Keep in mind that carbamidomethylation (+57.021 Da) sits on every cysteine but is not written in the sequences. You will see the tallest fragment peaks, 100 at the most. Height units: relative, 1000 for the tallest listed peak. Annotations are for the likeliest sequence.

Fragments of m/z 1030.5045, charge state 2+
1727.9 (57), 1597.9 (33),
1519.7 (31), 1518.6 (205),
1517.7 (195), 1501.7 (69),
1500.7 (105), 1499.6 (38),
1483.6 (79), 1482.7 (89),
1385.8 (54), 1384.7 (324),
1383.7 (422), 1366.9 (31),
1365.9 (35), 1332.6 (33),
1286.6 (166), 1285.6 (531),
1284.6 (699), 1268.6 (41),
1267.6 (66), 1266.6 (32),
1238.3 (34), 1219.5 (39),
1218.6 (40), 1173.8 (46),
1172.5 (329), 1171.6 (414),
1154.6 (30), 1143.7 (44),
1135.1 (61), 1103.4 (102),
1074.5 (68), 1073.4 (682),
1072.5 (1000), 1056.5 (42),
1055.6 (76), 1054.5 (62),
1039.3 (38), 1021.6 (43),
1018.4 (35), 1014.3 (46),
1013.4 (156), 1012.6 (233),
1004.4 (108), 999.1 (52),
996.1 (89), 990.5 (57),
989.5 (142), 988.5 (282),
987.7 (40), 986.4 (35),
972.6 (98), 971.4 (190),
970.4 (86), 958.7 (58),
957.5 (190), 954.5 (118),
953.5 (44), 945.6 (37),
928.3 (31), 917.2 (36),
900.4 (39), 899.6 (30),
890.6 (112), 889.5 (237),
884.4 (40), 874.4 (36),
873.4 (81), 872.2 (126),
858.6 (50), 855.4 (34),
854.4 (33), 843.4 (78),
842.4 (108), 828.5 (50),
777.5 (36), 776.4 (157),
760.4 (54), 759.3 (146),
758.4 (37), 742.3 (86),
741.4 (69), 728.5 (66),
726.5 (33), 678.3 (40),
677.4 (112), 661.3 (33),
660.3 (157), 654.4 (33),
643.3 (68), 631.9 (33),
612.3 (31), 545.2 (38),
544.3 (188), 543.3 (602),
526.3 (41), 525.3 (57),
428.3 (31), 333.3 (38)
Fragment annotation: y5 = 543.3, y7 = 728.5, y8 = 842.4, y9 = 957.5, y10 = 1072.5, y11 = 1171.6, y12 = 1284.6, y13 = 1383.7, y14 = 1482.7, y14 2+ = 742.3, y17 2+ = 899.6, b6 = 677.4, b7 = 776.4, b8 = 889.5, b9 = 988.5, b11 = 1218.6, b12 = 1332.6, b14 = 1517.7, b16 = 1727.9, y4-H2O = 428.3, y5-H2O = 525.3, y6-NH3 = 654.4, y10-H2O = 1054.5, y10-NH3 = 1055.6, y11-NH3 = 1154.6, y12-H2O = 1266.6, y12-NH3 = 1267.6, b6-NH3 = 660.3, b7-H2O = 758.4, b7-NH3 = 759.3, b9-NH3 = 971.4, b14-H2O = 1499.6, b14-NH3 = 1500.7, precursor-H2O 2+ = 1021.6, y5 13C = 544.3, b6-NH3 13C = 661.3, b6 13C = 678.3, b7-NH3 13C = 760.4, b7 13C = 777.5, b8 13C = 890.6, y9 13C = 958.7, b9-NH3 13C = 972.6, b9 13C = 989.5, y10-NH3 13C = 1056.5, y10 13C = 1073.4, y11 13C = 1172.5, y12-NH3 13C = 1268.6, y12 13C = 1285.6, y13 13C = 1384.7, y14 13C = 1483.6, b14-NH3 13C = 1501.7, b14 13C = 1518.6
Putative peptide: FDSNNVVLVDDNGQPLGTR
Conf.: 0.99
Modified residues: none
Molecular formula: C87H138N26O32
Monoisotopic mass: 2058.9970 Da
Mass error: -1.3 ppm
Bond coverage: 11 of 18
Measured neutral mass: 2058.994 Da
Order not shown by the fragments: F1-D2, S3-N5, G13-Q14, P15-L16, G17-R19

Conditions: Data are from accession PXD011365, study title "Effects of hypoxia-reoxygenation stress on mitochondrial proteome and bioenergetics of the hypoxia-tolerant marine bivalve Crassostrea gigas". Material from Magallana gigas was analysed. Sample details: material: gill mitochondria; extract: phosphoprotein-enriched mitochondrial proteins. Digestion of the proteins employed trypsin. Fragment masses are of low resolution, good to about 0.5 m/z.